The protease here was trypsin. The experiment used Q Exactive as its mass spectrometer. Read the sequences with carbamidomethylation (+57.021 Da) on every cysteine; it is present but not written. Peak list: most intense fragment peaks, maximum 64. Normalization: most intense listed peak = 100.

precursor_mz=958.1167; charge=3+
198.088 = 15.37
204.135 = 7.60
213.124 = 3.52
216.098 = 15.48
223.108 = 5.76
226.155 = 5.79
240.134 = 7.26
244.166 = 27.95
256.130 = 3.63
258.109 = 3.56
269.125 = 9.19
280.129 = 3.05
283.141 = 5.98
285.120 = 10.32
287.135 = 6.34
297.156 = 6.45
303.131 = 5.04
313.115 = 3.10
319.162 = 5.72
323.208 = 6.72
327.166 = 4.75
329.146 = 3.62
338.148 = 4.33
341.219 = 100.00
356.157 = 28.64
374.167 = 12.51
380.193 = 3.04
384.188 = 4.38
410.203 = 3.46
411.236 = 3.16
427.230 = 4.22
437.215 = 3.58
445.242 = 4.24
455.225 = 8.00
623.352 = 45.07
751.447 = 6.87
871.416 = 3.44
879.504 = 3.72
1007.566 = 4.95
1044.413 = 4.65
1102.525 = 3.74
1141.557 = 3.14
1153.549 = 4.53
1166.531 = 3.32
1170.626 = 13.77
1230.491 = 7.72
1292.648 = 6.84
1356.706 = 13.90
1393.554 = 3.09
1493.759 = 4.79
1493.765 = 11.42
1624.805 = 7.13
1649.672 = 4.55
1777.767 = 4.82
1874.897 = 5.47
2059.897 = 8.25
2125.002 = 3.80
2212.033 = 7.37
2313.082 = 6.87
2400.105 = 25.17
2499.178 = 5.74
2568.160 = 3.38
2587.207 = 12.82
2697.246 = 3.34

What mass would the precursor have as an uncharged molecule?
2871.328 Da. Working: subtract the proton mass 1.00728 from the m/z, then multiply by 3.

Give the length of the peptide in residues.
It contains 25 residues.

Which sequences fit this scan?
ASQSVSTSSYSYMHWYQQKPGQPPK
Match probability: 99%

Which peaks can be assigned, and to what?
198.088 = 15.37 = int SQ-H2O
204.135 = 7.60 = ?
213.124 = 3.52 = ?
216.098 = 15.48 = int SQ
223.108 = 5.76 = ?
226.155 = 5.79 = y2-H2O
240.134 = 7.26 = ?
244.166 = 27.95 = y2
256.130 = 3.63 = ?
258.109 = 3.56 = ?
269.125 = 9.19 = b3-H2O
280.129 = 3.05 = ?
283.141 = 5.98 = int PGQ
285.120 = 10.32 = int SQS-H2O
287.135 = 6.34 = b3
297.156 = 6.45 = ?
303.131 = 5.04 = int SQS
313.115 = 3.10 = ?
319.162 = 5.72 = ?
323.208 = 6.72 = y3-H2O
327.166 = 4.75 = ?
329.146 = 3.62 = ?
338.148 = 4.33 = ?
341.219 = 100.00 = y3
356.157 = 28.64 = b4-H2O
374.167 = 12.51 = b4
380.193 = 3.04 = int PGQP
384.188 = 4.38 = ?
410.203 = 3.46 = ?
411.236 = 3.16 = int QKPG
427.230 = 4.22 = ?
437.215 = 3.58 = ?
445.242 = 4.24 = ?
455.225 = 8.00 = b5-H2O
623.352 = 45.07 = y6
751.447 = 6.87 = y7
871.416 = 3.44 = ?
879.504 = 3.72 = y8
1007.566 = 4.95 = y9
1044.413 = 4.65 = ?
1102.525 = 3.74 = ?
1141.557 = 3.14 = ?
1153.549 = 4.53 = ?
1166.531 = 3.32 = ?
1170.626 = 13.77 = y10
1230.491 = 7.72 = ?
1292.648 = 6.84 = ?
1356.706 = 13.90 = y11
1393.554 = 3.09 = ?
1493.759 = 4.79 = ?
1493.765 = 11.42 = y12
1624.805 = 7.13 = y13
1649.672 = 4.55 = ?
1777.767 = 4.82 = ?
1874.897 = 5.47 = y15
2059.897 = 8.25 = ?
2125.002 = 3.80 = y17
2212.033 = 7.37 = y18
2313.082 = 6.87 = y19
2400.105 = 25.17 = y20
2499.178 = 5.74 = y21
2568.160 = 3.38 = ?
2587.207 = 12.82 = ?
2697.246 = 3.34 = y23-NH3

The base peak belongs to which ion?
m/z 341.219 is y3: the last 3 residues (PPK), charge 1+.

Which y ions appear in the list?
y2, y3, y6, y7, y8, y9, y10, y11, y12, y13, y15, y17, y18, y19, y20 and y21.